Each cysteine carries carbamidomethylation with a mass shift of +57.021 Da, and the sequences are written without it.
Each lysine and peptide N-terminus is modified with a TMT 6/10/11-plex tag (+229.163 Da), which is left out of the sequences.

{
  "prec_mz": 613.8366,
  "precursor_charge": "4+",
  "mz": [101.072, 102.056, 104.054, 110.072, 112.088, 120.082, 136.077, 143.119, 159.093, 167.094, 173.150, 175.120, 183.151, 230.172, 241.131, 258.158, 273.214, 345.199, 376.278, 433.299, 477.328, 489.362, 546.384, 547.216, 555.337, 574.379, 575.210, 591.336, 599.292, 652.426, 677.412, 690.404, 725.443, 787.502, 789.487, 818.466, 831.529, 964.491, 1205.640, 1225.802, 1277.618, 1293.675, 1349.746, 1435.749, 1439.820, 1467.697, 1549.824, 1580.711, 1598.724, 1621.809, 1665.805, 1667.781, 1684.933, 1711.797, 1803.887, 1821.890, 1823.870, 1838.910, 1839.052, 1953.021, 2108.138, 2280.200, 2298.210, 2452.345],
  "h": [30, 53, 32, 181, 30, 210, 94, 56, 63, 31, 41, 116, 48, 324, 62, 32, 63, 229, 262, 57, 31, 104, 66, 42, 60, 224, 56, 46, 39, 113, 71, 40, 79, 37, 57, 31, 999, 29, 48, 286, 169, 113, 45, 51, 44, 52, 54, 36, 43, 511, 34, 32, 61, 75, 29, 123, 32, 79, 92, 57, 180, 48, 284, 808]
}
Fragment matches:
- 376.278: y1
- 477.328: y2
- 574.379: y3
- 831.529: y5
- 1349.746: y10
- 2108.138: y17
- 345.199: b1
- 555.337: b3
- 725.443: b5
- 1435.749: b11
- 1621.809: b13
- 2452.345: p
- 112.088: R-17 immonium
- 120.082: F immonium
- 230.172: cleaved tag
Sequences that fit:
1. DPILGLNEAFNADTRPTK with a sodium ion in place of a proton (+21.982 Da); the site is not settled | fairly confident, 90%
Taxon: Cupriavidus necator | Neutral mass: 2451.317 Da

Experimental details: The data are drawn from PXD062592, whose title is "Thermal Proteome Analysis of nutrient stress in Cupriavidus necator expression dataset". The sample was taken from Cupriavidus necator H16. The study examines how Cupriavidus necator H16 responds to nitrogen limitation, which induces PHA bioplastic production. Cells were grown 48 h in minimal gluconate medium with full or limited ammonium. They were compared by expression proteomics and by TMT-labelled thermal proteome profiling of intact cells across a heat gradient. Recorded for this sample: strain: H16; material: cells. Digestion enzyme: trypsin. MS used: Q Exactive. Processing: isotope clusters collapsed and converted to charge 1; other peaks left as measured.